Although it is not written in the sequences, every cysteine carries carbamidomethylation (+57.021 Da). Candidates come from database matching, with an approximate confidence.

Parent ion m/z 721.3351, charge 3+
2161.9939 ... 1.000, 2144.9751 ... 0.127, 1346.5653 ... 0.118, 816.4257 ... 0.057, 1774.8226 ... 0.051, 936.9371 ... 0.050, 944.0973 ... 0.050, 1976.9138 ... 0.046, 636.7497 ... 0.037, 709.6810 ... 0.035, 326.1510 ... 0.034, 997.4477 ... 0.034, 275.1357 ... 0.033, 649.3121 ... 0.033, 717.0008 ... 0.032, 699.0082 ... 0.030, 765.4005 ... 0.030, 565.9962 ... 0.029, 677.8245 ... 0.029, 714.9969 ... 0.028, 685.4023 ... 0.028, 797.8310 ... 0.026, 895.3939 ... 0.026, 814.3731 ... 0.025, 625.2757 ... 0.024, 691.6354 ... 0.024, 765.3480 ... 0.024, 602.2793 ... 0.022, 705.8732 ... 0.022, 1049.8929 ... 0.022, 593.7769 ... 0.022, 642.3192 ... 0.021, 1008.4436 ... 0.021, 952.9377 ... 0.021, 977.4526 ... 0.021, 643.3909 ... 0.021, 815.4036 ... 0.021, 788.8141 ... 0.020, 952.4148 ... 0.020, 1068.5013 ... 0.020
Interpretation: KYEDICPSTHN[Deamidated]MDVPNIK [60%]
Assignments: 275.1357 (b2-NH3), 649.3121 (b5), 816.4257 (y7), 1008.4436 (b17^2), 1068.5013 (y9), 1346.5653 (b11), 2161.9939 (p)

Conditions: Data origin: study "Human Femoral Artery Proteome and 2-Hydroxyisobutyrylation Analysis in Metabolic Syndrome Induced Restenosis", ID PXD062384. Organism of origin: Homo sapiens. Proteins were cut into peptides with trypsin. Instrument: timsTOF Pro. Processing: isotope clusters collapsed and converted to charge 1; other peaks left as measured.